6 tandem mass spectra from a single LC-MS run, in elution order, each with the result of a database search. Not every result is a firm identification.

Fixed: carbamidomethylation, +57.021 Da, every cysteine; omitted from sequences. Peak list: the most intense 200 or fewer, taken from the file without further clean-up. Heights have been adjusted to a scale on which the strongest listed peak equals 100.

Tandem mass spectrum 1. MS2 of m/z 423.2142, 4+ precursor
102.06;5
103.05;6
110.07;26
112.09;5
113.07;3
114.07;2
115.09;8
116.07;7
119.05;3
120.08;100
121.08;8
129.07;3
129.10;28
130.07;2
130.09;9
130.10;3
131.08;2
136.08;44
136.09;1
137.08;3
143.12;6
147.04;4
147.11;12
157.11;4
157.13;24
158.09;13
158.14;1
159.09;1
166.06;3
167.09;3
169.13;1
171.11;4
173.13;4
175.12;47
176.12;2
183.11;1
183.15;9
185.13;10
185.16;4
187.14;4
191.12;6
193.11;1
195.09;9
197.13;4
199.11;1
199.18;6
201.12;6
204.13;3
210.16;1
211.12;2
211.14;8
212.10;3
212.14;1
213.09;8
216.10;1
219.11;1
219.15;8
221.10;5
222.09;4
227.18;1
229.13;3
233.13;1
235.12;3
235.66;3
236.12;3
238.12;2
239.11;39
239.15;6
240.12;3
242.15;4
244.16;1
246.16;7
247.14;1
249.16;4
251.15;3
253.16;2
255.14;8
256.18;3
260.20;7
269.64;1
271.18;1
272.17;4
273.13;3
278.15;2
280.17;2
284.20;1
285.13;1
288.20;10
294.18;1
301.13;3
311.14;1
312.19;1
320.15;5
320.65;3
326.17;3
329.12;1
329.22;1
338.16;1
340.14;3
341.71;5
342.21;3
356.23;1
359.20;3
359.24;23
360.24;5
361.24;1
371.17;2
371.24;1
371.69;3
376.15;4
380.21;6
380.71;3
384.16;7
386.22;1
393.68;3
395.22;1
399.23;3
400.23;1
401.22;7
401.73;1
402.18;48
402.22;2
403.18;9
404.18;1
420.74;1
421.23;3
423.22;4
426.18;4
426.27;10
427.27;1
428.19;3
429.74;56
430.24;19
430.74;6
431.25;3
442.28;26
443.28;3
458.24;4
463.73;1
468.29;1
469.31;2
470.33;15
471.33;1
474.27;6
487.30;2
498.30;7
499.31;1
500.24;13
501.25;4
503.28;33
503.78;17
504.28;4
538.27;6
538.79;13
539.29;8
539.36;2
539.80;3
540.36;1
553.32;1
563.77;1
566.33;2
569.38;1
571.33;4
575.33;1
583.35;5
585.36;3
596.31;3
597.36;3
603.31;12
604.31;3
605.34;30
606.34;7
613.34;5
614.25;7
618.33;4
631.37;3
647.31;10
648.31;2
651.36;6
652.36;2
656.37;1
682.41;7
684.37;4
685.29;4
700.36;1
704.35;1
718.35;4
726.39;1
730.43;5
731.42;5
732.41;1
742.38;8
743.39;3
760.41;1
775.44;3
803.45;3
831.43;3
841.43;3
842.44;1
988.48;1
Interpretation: THYPDAFVREDLAR (confidence 99%)
Chemical formula: C75H112N22O23
Taxon: Homo sapiens
Observed mass: 1688.828 Da
Peak identities:
mz,ion
175.12,y1
246.16,y2
359.24,y3
474.27,y4
603.31,y5
380.21,y6 2+
429.74,y7 2+
503.28,y8 2+
538.79,y9 2+
596.31,y10 2+
239.11,b2
402.18,b3
614.25,b5
685.29,b6
157.11,y1-H2O
158.09,y1-NH3
229.13,y2-NH3
742.38,y6-NH3
371.69,y6-NH3 2+
420.74,y7-H2O 2+
421.23,y7-NH3 2+
221.10,b2-H2O
157.13,int. LA-CO
185.13,int. LA
191.12,int. AF-CO
213.09,int. PD
219.11,int. AF
219.15,int. FV-CO
247.14,int. FV
256.18,int. VR
273.13,int. HY-CO
301.13,int. HY
376.15,int. YPD
500.24,int. VRED
102.06,imm(E)
110.07,imm(H)
112.09,imm(R-NH3)
120.08,imm(F)
136.08,imm(Y)
121.08,imm(F) 13C
137.08,imm(Y) 13C
158.14,int. LA-CO 13C
176.12,y1 13C
240.12,b2 13C
360.24,y3 13C
361.24,y3 13C2
380.71,y6 2+ 13C
403.18,b3 13C
404.18,b3 13C2
430.24,y7 2+ 13C
430.74,y7 2+ 13C2
431.25,y7 2+ 13C3
501.25,int. VRED 13C
503.78,y8 2+ 13C
504.28,y8 2+ 13C2
604.31,y5 13C
743.39,y6-NH3 13C

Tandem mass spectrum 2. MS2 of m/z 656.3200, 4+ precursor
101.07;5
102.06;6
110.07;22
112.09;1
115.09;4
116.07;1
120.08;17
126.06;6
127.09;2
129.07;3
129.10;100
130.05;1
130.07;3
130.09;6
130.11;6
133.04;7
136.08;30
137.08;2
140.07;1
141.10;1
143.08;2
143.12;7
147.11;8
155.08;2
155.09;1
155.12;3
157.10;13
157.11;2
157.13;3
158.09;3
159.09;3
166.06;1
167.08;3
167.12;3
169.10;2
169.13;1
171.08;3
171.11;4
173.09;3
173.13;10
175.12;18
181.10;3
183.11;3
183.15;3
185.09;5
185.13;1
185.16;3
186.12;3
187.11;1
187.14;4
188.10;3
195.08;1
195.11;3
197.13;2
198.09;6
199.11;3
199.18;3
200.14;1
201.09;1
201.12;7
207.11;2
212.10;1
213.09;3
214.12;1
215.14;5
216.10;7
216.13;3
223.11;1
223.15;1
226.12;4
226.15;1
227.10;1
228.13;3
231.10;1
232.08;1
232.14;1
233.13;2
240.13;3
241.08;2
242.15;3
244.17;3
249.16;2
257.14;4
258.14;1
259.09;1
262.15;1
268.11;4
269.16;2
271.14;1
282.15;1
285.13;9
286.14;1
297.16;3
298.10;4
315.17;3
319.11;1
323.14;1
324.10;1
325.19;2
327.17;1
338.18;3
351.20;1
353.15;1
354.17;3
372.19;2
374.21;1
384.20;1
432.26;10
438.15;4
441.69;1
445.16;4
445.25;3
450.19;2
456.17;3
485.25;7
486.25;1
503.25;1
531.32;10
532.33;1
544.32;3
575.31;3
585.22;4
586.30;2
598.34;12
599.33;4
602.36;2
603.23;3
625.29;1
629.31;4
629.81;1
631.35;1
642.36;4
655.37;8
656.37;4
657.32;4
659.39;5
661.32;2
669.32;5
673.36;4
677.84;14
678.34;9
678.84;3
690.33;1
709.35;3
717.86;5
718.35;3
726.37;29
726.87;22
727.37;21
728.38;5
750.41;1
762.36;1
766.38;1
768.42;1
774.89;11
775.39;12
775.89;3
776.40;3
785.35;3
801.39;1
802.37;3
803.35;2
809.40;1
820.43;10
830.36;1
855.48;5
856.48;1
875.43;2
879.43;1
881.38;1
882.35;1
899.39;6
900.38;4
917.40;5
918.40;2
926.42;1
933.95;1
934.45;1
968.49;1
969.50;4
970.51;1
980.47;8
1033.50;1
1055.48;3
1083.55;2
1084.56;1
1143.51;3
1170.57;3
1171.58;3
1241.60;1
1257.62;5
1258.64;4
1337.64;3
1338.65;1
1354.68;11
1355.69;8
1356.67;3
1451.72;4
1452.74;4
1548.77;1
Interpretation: GVNTVFHCASPPPSSNNKELFYR via the M+1 peak (confidence 90%)
Chemical formula: C116H173N33O35S
Taxon: Homo sapiens
Observed mass: 2621.251 Da (M+1 peak)
Peak identities:
mz,ion
175.12,y1
338.18,y2
485.25,y3
598.34,y4
855.48,y6
969.50,y7
1083.55,y8
1170.57,y9
1257.62,y10
629.31,y10 2+
1354.68,y11
677.84,y11 2+
1451.72,y12
726.37,y12 2+
1548.77,y13
774.89,y13 2+
933.95,y16 2+
157.10,b2
271.14,b3
372.19,b4
157.11,y1-H2O
158.09,y1-NH3
709.35,y5-H2O
1337.64,y11-NH3
669.32,y11-NH3 2+
717.86,y12-NH3 2+
766.38,y13-NH3 2+
809.40,y14-H2O 2+
354.17,b4-H2O
1055.48,b10-H2O
625.29,b12-H2O 2+
129.10,a2
167.08,int. SP-H2O
167.12,int. PP-CO
173.13,int. TV-CO
183.11,int. TV-H2O
185.09,int. SP
186.12,int. VN-CO
188.10,int. NT-CO
195.11,int. PP
198.09,int. NT-H2O
201.12,int. TV
214.12,int. VN
216.10,int. NT
232.08,int. CA
240.13,int. KE-H2O
257.14,int. FH-CO
258.14,int. KE
282.15,int. SPP
285.13,int. FH
297.16,int. VNT-H2O
298.10,int. HC
315.17,int. VNT
319.11,int. CAS
445.16,int. FHC
456.17,int. HCAS
102.06,imm(E)
110.07,imm(H)
112.09,imm(R-NH3)
120.08,imm(F)
133.04,imm(C(cam))
136.08,imm(Y)
137.08,imm(Y) 13C
286.14,int. FH 13C
629.81,y10 2+ 13C
678.34,y11 2+ 13C
678.84,y11 2+ 13C2
726.87,y12 2+ 13C
727.37,y12 2+ 13C2
775.39,y13 2+ 13C
775.89,y13 2+ 13C2
776.40,y13 2+ 13C3
856.48,y6 13C
934.45,y16 2+ 13C
970.51,y7 13C
1084.56,y8 13C
1171.58,y9 13C
1338.65,y11-NH3 13C
1355.69,y11 13C

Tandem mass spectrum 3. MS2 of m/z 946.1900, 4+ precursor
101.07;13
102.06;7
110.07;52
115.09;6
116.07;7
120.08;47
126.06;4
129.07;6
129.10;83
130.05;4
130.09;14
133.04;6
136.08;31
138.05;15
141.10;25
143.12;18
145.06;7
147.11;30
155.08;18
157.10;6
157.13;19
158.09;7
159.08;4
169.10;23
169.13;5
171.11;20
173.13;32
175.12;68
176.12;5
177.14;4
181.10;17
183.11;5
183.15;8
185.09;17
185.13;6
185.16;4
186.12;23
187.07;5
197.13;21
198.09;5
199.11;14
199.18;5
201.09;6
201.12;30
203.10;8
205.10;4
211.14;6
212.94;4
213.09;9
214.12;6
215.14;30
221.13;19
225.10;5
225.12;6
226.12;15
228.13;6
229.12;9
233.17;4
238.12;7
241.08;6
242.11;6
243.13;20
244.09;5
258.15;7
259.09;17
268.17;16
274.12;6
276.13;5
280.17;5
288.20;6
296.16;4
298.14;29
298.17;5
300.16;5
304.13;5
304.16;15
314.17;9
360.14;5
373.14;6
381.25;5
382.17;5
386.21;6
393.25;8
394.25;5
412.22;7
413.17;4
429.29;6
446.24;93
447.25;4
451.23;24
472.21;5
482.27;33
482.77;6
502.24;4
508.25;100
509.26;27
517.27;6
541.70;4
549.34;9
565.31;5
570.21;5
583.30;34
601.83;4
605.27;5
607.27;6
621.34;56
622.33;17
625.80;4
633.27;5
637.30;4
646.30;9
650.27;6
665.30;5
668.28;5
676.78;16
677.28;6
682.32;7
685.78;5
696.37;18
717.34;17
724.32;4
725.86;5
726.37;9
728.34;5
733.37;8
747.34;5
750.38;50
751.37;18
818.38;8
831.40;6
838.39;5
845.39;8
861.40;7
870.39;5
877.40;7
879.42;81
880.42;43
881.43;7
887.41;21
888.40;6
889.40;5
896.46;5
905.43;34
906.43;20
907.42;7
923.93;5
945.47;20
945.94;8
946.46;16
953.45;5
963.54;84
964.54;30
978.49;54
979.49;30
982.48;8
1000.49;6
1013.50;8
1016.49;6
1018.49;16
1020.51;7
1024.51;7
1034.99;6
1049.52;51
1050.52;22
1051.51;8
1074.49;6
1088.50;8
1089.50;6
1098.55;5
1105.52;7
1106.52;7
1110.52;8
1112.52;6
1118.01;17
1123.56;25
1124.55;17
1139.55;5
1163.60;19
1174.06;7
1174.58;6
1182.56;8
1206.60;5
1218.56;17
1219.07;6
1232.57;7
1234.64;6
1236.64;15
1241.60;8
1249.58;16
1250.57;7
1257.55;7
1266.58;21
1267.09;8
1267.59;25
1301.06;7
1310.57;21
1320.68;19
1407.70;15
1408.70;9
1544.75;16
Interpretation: GKTTEETASISGSPAESSCQVEHSSALAVEELGFER via the M+1 peak (confidence 80%); GKTTEETASISGSPAESSCQ[Deamidated]VEHSSALAVEELGFER (confidence 10%)
Either deamidation, or the instrument picked a heavier isotope.
Taxon: Homo sapiens
Observed mass: 3780.731 Da (M+1 peak)
Peak identities (first sequence):
mz,ion
175.12,y1
304.16,y2
451.23,y3
226.12,y3 2+
508.25,y4
621.34,y5
750.38,y6
879.42,y7
978.49,y8
1049.52,y9
1320.68,y12
1407.70,y13
1544.75,y14
1074.49,y19 2+
1118.01,y20 2+
1266.58,y23 2+
186.12,b2
517.27,b5
646.30,b6
747.34,b7
818.38,b8
905.43,b9
1018.49,b10
1249.58,b13
158.09,y1-NH3
861.40,y7-H2O
169.10,b2-NH3
887.41,b9-H2O
888.40,b9-NH3
1000.49,b10-H2O
1088.50,b11-NH3
1232.57,b13-NH3
665.30,b14-NH3 2+
1301.06,b26-H2O 2+
945.94,parent 4+
143.12,int. AV-CO
145.06,int. SG
157.10,int. SP-CO
157.13,int. AL-CO
159.08,int. AS
171.11,int. AV
173.13,int. SI-CO
183.11,int. SI-H2O
185.09,int. SP
185.13,int. AL
201.09,int. AE
201.12,int. SI
203.10,int. TT
205.10,int. GF
215.14,int. EL-CO
225.12,int. EL-H2O
228.13,int. QV
229.12,int. VE
241.08,int. EE-H2O
242.11,int. GSP
243.13,int. EL
258.15,int. ISG
259.09,int. EE
298.14,int. PAE
300.16,int. AVE
360.14,int. TEE
101.07,imm(Q)
102.06,imm(E)
110.07,imm(H)
120.08,imm(F)
133.04,imm(C(cam))
176.12,y1 13C
509.26,y4 13C
880.42,y7 13C
881.43,y7 13C2
889.40,b9-NH3 13C
906.43,b9 13C
979.49,y8 13C
1050.52,y9 13C
1089.50,b11-NH3 13C
1267.09,y23 2+ 13C
1408.70,y13 13C

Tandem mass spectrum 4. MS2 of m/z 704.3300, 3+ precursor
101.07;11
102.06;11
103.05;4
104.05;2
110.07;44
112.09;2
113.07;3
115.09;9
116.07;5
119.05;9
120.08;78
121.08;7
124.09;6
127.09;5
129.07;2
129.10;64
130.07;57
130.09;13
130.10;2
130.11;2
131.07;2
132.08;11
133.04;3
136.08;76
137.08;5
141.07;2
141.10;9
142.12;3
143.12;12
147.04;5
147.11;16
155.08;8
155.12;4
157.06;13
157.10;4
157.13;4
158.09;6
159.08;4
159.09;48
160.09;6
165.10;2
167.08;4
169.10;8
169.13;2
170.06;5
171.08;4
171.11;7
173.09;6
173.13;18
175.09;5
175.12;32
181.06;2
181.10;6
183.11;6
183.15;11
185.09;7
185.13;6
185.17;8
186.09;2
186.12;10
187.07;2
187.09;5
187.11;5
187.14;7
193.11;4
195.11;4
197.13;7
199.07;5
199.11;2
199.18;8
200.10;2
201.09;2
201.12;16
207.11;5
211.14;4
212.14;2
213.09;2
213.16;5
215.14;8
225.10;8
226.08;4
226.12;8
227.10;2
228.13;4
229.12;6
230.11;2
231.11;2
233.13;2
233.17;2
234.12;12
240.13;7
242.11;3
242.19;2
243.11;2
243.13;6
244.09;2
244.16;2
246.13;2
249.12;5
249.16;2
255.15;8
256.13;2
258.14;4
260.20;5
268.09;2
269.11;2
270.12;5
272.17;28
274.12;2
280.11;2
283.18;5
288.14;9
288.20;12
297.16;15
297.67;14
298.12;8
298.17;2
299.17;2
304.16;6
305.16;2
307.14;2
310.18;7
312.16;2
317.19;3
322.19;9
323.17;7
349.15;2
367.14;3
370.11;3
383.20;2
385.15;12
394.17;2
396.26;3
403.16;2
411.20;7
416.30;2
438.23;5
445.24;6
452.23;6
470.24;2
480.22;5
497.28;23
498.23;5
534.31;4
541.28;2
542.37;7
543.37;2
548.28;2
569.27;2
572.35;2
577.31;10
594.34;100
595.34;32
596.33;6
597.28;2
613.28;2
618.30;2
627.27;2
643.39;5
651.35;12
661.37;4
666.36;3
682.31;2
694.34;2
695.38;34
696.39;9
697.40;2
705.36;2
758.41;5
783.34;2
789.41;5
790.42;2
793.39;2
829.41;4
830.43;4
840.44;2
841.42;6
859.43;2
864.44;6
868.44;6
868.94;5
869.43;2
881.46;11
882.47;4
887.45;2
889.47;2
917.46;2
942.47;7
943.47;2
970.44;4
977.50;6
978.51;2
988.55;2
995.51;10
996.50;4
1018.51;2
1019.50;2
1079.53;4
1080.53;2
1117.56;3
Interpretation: EWSLESSPAQ[Deamidated]NWTPPQPR (confidence 45%); EWSLESSPAQN[Deamidated]WTPPQPR (confidence 35%); EWSLESSPAQNWTPPQPR via the M+1 peak (confidence 5%)
Taxon: Homo sapiens
Observed mass: 2109.968 Da
Peak identities (first sequence):
mz,ion
175.12,y1
272.17,y2
497.28,y4
594.34,y5
297.67,y5 2+
695.38,y6
881.46,y7
995.51,y8
403.16,b3
158.09,y1-NH3
255.15,y2-NH3
383.20,y3-NH3
577.31,y5-NH3
864.44,y7-NH3
977.50,y8-H2O
298.12,b2-H2O
385.15,b3-H2O
498.23,b4-H2O
102.06,a1
288.14,a2
256.13,int. SPA
323.17,int. PPQ
101.07,imm(Q)
112.09,imm(R-NH3)
159.09,imm(W)
160.09,imm(W) 13C
298.17,y5 2+ 13C
595.34,y5 13C
696.39,y6 13C
697.40,y6 13C2
882.47,y7 13C
978.51,y8-H2O 13C

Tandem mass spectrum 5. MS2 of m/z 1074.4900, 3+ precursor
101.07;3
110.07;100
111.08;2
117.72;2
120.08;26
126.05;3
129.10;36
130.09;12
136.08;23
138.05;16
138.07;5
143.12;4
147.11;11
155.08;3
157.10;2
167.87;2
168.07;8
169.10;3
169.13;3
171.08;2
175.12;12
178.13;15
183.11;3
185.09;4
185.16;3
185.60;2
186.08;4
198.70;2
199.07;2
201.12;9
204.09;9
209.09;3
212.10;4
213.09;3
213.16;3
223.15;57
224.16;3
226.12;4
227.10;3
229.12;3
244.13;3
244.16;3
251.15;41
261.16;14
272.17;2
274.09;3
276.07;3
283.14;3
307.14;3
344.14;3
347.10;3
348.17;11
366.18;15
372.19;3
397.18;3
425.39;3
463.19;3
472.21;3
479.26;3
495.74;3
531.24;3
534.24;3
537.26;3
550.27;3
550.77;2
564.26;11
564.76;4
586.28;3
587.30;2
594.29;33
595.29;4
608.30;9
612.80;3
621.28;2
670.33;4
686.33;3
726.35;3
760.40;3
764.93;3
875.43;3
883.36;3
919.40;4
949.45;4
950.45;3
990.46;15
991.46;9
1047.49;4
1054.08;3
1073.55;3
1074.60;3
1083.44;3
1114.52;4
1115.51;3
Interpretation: HIDIDPNNAHILDGNAADLQAECDAFENK via the M+1 peak (confidence 55%); HIDIDPNNAHILDGN[Deamidated]AADLQAECDAFENK (confidence 20%); HIDIDPNNAHILDGNAADLQ[Deamidated]AECDAFENK (confidence 10%)
Taxon: Homo sapiens
Observed mass: 3220.448 Da (M+1 peak)
Peak identities (first sequence):
mz,ion
147.11,y1
261.16,y2
537.26,y4
608.30,y5
883.36,y7
1083.44,y9
1047.49,y19 2+
251.15,b2
366.18,b3
479.26,b4
594.29,b5
990.46,b9
495.74,b9 2+
564.26,b10 2+
129.10,y1-H2O
130.09,y1-NH3
244.13,y2-NH3
372.19,y3-H2O
348.17,b3-H2O
726.35,b13-NH3 2+
223.15,a2
185.09,int. DP-CO
201.12,int. ID-CO
212.10,int. PN
213.09,int. DP
229.12,int. ID
276.07,int. CD
344.14,int. DID
347.10,int. CDA
397.18,int. PNNA
534.24,int. PNNAH
101.07,imm(Q)
110.07,imm(H)
120.08,imm(F)
111.08,imm(H) 13C
224.16,a2 13C
595.29,b5 13C
991.46,b9 13C

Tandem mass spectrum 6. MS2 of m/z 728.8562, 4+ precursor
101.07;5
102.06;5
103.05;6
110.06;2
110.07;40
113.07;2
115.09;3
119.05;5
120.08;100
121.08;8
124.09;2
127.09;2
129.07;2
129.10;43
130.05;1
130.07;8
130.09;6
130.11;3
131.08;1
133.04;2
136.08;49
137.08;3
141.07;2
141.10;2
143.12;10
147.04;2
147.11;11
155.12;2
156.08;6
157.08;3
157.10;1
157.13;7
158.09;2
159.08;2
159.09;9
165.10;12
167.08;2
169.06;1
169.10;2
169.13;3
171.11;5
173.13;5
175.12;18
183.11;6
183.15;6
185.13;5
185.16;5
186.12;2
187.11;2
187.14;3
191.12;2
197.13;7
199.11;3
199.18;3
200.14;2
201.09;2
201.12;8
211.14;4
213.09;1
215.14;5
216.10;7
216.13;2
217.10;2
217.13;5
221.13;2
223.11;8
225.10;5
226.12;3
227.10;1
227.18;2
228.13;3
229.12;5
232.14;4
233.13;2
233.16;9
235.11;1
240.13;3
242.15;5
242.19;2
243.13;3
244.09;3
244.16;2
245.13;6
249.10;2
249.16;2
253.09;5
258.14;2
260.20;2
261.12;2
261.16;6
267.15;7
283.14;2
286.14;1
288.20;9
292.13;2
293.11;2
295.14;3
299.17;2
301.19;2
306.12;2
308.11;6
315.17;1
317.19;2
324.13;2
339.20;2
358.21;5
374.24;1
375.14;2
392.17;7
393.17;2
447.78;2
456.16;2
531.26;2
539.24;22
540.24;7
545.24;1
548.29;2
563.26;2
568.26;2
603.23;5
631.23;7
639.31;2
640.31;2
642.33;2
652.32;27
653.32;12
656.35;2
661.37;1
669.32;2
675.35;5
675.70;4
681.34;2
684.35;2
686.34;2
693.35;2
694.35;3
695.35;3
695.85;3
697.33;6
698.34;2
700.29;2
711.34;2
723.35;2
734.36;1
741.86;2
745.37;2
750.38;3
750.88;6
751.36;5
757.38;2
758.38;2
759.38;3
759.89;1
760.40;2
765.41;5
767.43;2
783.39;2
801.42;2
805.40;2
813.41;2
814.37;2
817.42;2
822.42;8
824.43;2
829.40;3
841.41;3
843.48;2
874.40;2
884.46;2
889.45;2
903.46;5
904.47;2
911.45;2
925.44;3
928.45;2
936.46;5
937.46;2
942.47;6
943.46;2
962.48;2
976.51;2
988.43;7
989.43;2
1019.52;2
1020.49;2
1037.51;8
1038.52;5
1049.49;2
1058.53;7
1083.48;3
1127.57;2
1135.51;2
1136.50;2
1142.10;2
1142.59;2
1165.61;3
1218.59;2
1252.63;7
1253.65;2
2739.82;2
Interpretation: FCADHPFLFFIQHSKTNGILFCGR (confidence 99%)
Chemical formula: C135H194N36O33S2
Taxon: Homo sapiens
Observed mass: 2911.396 Da
Peak identities:
mz,ion
175.12,y1
232.14,y2
392.17,y3
539.24,y4
652.32,y5
765.41,y6
822.42,y7
936.46,y8
1037.51,y9
1165.61,y10
1252.63,y11
695.35,y12 2+
759.38,y13 2+
889.45,y15 2+
642.33,y16 3+
1019.52,y17 2+
308.11,b2
631.23,b5
988.43,b8
1135.51,b9
568.26,b9 2+
874.40,b14 2+
158.09,y1-NH3
375.14,y3-NH3
805.40,y7-NH3
1020.49,y9-NH3
686.34,y12-H2O 2+
750.38,y13-H2O 2+
750.88,y13-NH3 2+
603.23,a5
143.12,int. GI-CO
171.11,int. GI
199.18,int. IL-CO
216.10,int. TN
216.13,int. SK
217.13,int. PF-CO
225.10,int. HS
227.18,int. IL
233.16,int. FL-CO
242.15,int. IQ
245.13,int. PF
253.09,int. DH
261.16,int. FL
267.15,int. FF-CO
295.14,int. FF
358.21,int. PFL
374.24,int. ILF
101.07,imm(Q)
110.07,imm(H)
120.08,imm(F)
133.04,imm(C(cam))
121.08,imm(F) 13C
393.17,y3 13C
540.24,y4 13C
695.85,y12 2+ 13C
937.46,y8 13C
989.43,b8 13C
1038.52,y9 13C
1253.65,y11 13C

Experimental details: Species of origin: Homo sapiens. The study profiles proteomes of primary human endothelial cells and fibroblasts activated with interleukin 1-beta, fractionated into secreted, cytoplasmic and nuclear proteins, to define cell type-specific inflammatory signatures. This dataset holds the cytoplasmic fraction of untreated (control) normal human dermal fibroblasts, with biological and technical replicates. The sample: material: primary fibroblasts; treatment: untreated control; extract: cytoplasmic fraction; method: LC-MS/MS data-dependent, Q Exactive, label-free. Enzyme used for proteolysis: trypsin. Note that fragmentation was by HCD.